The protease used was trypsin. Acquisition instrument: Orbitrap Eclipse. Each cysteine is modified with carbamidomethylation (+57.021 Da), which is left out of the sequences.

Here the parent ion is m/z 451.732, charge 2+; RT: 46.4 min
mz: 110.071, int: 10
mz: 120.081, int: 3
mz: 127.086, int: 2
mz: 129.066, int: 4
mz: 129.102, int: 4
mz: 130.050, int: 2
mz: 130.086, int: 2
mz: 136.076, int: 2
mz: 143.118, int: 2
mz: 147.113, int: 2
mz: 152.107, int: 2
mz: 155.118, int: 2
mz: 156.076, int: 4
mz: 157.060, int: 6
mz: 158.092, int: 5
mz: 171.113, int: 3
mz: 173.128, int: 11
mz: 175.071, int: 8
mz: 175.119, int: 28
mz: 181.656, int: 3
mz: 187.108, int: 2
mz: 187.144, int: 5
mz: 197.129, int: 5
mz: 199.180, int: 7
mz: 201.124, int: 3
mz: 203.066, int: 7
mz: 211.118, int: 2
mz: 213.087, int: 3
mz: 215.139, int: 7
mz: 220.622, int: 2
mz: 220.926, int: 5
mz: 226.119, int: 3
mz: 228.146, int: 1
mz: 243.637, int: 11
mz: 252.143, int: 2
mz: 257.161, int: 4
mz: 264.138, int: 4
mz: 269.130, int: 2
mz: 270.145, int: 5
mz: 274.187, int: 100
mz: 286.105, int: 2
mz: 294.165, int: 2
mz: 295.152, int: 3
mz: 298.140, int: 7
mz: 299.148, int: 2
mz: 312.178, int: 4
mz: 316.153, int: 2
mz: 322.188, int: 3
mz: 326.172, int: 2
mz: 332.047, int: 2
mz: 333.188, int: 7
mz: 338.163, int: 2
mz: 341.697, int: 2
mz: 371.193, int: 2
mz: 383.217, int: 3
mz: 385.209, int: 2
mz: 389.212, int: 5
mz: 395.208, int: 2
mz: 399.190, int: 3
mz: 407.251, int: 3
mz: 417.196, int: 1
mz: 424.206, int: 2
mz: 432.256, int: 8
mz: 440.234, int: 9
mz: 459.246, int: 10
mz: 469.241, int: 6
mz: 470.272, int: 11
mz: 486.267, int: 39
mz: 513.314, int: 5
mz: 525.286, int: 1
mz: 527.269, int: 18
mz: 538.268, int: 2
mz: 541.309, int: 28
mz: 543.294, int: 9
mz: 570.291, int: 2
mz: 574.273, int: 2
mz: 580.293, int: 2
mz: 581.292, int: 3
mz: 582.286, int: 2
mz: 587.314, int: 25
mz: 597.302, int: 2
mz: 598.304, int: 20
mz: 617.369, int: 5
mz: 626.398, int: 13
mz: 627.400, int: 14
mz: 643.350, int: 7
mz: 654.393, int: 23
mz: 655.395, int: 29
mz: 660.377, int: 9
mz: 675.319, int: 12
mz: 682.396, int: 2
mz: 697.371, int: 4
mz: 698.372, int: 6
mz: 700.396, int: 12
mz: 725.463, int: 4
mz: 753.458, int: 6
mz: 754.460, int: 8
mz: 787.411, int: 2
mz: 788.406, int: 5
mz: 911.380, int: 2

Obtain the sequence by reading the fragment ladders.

The precursor is at m/z 451.732, its charge is 2+, and its neutral mass is 901.449 Da.

y series read C-terminus first; origin at water plus a proton (19.018):
y1 175.119: +156.101 = R
y2 274.187: +99.068 = V
y3 389.212: +115.025 = D
y4 486.267: +97.055 = P
y5 587.314: +101.047 = T
y6 700.396: +113.082 = L/I
From the last y ion up to MH+: 202.06 = maybe A + M, or D + S; order not shown

b series, N-terminal residue first, counted from a proton (1.007):
b2 203.066: +202.059 = maybe A + M, or D + S; order not shown
b3 316.153: +113.087 = L/I
b4 417.196: +101.043 = T

These steps get as far as {202.059}LTPDVR, leaving the gaps open. Any L could be I.

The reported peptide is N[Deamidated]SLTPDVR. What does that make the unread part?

202.059: N[Deamidated]S, 202.059 by calculation
Total: 901.451 Da calculated, 901.449 Da from the precursor.

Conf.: 0.95
Marked peaks:
y1	175.119
y2	274.187
y3	389.212
y4	486.267
y4^2	243.637
y5	587.314
y6	700.396
b2	203.066
b3	316.153
b4	417.196
y1-NH3	158.092
y2-NH3	257.161
y4-NH3	469.241
y5-NH3	570.291
y6-H2O^2	341.697
y7-H2O^2	385.209
b3-H2O	298.140
b4-H2O	399.190
a2	175.071